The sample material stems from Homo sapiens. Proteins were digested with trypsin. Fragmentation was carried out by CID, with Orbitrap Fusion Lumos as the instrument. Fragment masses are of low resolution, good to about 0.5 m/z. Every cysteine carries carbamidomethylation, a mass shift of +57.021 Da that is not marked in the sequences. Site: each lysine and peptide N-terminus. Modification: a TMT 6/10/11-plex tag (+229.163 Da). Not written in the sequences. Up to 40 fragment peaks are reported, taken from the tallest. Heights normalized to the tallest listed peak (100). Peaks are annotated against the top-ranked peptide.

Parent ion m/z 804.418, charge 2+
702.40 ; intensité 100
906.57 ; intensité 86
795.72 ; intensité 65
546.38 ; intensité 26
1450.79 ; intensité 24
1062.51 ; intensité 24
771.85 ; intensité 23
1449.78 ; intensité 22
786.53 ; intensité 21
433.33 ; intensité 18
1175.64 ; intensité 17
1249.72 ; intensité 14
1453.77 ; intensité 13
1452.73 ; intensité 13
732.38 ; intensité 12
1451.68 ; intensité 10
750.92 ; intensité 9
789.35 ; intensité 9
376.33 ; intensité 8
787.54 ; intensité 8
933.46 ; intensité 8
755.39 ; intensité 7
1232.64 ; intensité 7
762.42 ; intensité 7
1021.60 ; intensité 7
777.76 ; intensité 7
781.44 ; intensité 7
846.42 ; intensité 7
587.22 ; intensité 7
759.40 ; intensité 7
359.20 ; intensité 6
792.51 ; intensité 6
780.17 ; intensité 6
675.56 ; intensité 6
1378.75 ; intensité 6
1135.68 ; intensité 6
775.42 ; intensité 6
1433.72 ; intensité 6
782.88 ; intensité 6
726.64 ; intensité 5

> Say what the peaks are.
- y1+ +K, 376.33
- y2+ +G, 433.33
- y3+ +I, 546.38
- y4+ +E, 675.56
- y5+ +S, 762.42
- y7+ +GS, 906.57
- y8+ +D, 1021.60
- y9+ +N, 1135.68
- y10+ +N, 1249.72
- b3+ +ENN, 587.22
- b4+ +D, 702.40
- b5+ +G, 759.40
- b6+ +S, 846.42
- b7+ +S, 933.46
- b8+ +E, 1062.51
- b9+ +I, 1175.64
- precursor-H2O++, 795.72

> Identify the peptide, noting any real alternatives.
ENNDGSSEIGK - 99%